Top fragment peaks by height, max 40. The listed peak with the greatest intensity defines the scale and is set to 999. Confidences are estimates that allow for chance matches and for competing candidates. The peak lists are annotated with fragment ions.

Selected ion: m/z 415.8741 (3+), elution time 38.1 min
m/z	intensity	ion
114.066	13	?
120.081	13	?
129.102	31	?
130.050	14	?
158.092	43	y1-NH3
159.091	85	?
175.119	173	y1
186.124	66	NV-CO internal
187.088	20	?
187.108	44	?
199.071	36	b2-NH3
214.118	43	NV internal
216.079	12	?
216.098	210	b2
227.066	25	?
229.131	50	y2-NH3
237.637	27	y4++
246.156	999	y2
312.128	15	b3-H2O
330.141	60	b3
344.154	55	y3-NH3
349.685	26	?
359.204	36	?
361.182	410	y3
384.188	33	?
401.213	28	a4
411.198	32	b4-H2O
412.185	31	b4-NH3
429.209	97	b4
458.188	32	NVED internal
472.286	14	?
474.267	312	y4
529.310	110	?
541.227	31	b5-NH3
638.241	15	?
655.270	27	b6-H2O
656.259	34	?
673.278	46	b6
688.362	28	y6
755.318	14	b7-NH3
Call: NTNVEDVLN(deam)AR, very strong, 99%
Formula: C50H84N16O21; Calculated mass: 1244.5997 Da; Mass error: +0.6 ppm; Protein: Coiled-coil domain-containing protein 43 (CCDC43, Q96MW1); Residues: 167-177; Taxon: Homo sapiens

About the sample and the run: Taxonomy: Homo sapiens. The peptides result from digestion with trypsin. For these spectra the fragmentation method was HCD.